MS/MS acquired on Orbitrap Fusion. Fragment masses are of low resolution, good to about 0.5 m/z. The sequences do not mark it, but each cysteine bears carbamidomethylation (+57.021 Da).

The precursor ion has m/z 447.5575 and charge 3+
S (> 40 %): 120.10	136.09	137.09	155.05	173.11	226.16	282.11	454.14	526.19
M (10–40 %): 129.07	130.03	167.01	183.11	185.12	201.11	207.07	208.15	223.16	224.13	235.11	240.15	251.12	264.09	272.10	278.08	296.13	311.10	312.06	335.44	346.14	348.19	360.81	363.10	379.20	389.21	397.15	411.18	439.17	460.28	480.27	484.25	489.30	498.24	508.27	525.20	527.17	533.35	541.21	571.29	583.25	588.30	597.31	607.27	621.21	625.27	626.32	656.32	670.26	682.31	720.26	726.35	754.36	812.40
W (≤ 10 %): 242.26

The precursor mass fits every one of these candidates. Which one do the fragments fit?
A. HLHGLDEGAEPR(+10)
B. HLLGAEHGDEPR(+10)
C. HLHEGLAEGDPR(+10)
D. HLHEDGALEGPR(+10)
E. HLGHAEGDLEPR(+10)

B

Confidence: secure, 99%
Labelled peaks:
185.12 y1
282.11 y2
411.18 y3
526.19 y4
583.25 y5
720.26 y6
360.81 y6(2+)
489.30 y9(2+)
251.12 b2
621.21 b6
223.16 a2
264.09 y2-H2O or y4(2+)
311.10 b6(2+) or b9(3+)
527.17 y4 13C